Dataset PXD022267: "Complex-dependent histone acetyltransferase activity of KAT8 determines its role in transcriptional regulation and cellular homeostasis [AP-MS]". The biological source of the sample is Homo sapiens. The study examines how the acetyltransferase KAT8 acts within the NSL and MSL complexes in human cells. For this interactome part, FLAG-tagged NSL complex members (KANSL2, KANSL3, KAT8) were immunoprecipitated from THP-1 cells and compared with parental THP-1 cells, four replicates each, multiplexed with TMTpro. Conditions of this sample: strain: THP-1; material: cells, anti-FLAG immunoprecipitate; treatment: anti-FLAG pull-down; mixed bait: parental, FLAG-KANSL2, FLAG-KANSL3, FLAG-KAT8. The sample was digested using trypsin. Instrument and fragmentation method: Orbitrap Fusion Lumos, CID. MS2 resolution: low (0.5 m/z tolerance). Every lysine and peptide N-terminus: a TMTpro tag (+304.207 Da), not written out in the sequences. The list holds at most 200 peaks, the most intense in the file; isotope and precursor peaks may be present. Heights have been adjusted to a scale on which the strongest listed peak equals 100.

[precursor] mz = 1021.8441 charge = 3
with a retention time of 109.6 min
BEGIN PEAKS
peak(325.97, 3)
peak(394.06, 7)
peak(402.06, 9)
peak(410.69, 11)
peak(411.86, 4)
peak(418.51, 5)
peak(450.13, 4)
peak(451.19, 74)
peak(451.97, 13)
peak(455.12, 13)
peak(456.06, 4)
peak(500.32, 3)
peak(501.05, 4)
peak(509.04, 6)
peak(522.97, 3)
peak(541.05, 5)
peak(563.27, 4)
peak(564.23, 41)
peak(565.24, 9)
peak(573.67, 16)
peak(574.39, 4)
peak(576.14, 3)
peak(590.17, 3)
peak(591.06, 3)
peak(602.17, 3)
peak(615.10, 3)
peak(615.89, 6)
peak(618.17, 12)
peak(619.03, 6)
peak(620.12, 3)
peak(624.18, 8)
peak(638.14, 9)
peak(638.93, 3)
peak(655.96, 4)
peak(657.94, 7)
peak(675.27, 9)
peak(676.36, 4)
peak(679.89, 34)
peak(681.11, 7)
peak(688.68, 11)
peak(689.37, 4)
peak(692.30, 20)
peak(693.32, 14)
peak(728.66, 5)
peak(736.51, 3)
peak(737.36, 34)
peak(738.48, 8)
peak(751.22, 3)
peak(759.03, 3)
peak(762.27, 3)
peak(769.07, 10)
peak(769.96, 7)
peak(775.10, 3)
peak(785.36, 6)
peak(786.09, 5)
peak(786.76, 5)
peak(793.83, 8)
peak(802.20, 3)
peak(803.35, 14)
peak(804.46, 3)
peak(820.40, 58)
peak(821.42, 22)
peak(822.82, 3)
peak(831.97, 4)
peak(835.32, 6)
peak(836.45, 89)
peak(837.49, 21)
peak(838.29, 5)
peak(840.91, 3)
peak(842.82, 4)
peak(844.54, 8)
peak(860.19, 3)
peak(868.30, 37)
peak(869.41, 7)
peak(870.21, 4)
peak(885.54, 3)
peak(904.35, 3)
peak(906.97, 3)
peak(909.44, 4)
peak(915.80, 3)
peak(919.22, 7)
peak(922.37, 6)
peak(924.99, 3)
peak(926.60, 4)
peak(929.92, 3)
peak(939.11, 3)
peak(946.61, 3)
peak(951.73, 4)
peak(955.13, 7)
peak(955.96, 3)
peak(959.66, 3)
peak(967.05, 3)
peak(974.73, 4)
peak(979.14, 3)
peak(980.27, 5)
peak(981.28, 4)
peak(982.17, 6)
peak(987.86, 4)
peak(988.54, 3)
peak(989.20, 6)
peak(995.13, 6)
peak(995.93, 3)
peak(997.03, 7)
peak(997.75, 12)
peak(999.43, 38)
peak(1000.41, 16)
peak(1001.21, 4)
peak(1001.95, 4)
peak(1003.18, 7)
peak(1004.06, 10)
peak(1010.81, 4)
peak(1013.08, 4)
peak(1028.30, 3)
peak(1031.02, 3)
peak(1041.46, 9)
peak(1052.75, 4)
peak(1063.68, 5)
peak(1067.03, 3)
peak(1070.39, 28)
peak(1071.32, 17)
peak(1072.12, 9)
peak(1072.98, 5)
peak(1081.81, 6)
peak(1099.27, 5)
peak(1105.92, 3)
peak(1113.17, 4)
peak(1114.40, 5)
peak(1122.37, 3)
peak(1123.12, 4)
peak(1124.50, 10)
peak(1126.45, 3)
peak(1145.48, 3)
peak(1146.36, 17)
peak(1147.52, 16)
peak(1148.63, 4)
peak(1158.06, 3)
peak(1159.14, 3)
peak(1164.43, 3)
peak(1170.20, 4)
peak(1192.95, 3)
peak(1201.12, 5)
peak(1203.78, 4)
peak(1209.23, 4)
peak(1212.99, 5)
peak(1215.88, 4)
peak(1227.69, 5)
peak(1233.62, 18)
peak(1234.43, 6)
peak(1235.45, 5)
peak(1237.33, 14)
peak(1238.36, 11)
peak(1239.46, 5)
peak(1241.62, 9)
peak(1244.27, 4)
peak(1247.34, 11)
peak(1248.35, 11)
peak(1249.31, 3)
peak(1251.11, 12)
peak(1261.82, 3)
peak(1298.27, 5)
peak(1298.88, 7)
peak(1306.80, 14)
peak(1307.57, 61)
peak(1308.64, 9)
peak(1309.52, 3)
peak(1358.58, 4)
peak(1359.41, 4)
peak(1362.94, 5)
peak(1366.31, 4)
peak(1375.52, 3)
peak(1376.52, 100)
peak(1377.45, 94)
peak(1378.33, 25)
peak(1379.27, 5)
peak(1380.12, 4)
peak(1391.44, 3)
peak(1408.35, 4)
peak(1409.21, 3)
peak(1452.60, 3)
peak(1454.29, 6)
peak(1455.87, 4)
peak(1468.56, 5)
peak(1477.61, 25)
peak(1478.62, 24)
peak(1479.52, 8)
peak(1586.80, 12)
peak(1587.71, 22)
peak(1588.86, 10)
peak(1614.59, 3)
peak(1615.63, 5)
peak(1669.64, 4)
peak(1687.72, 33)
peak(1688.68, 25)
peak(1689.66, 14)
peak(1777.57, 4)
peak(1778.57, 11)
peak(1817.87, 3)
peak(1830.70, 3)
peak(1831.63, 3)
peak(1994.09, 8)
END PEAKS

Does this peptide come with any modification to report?
Yes. Modification list: oxidation on M7 and trioxidation on C15.

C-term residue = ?
Residue: lysine (K).

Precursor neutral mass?
Multiplying (m/z − 1.00728) by 3 gives a neutral mass of 3062.510 Da.

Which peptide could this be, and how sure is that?
#1 GFEVVYM(+15.99)TEPIDEYC(+47.98)VQQLK (highly likely)

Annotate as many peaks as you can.
410.69 = y4++, 451.19 = y1, 564.23 = y2, 565.24 = y2 M+1, 573.67 = b7++, 624.18 = b8++, 638.14 = b3, 675.27 = y3-NH3, 676.36 = y3-NH3 M+1, 688.68 = b9++, 692.30 = y3, 737.36 = b10++ or b4, 803.35 = y4-NH3, 804.46 = y4-NH3 M+1, 820.40 = y4, 821.42 = y4 M+1, 836.45 = b5, 837.49 = b5 M+1, 844.54 = y11++, 997.75 = b14++, 999.43 = b6, 1000.41 = b6 M+1, 1070.39 = y6, 1071.32 = y6 M+1, 1146.36 = b7, 1233.62 = y7, 1234.43 = y7 M+1, 1241.62 = b18-H2O++, 1307.57 = b19++, 1358.58 = b9-H2O, 1359.41 = b9-H2O M+1, 1376.52 = b9, 1377.45 = b9 M+1, 1477.61 = y9, 1478.62 = y9 M+1, 1586.80 = b11, 1687.72 = y11, 1688.68 = y11 M+1, 1830.70 = b13, 1831.63 = b13 M+1

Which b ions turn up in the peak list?
b3, b5, b6, b7, b8, b9, b11, b13, b14 and b19.

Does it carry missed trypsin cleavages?
Missed sites: 0.

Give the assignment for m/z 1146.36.
m/z 1146.36: b7, the first 7 residues (GFEVVYM), charge 1+.